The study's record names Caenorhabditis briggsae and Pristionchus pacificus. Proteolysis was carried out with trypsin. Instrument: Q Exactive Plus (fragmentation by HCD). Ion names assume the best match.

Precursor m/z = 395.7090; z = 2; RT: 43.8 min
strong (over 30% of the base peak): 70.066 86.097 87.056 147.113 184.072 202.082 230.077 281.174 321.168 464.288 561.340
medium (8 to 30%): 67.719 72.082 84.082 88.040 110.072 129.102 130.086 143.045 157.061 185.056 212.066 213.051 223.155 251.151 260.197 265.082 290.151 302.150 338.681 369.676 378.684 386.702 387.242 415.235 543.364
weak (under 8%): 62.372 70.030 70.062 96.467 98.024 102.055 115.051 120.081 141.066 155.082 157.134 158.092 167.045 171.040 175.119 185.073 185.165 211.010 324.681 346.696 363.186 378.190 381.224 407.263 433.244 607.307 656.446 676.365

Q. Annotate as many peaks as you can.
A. [(70.07, "imm. P"), (84.08, "imm. K-NH3"), (86.10, "imm. L/I"), (87.06, "a1"), (88.04, "imm. D"), (120.08, "imm. F"), (129.10, "y1-H2O"), (130.09, "y1-NH3"), (147.11, "y1"), (155.08, "internal PG"), (202.08, "a2"), (212.07, "b2-H2O"), (213.05, "b2-NH3"), (230.08, "b2"), (260.20, "y2"), (281.17, "y5++"), (302.15, "internal PGF"), (386.70, "precursor-H2O++"), (407.26, "y3"), (415.24, "internal PGFL"), (464.29, "y4"), (561.34, "y5"), (676.37, "y6")]

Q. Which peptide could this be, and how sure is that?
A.
1. NDPGFLK (99%)

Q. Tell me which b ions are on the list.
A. b2.

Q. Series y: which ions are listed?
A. y1, y2, y3, y4, y5 and y6.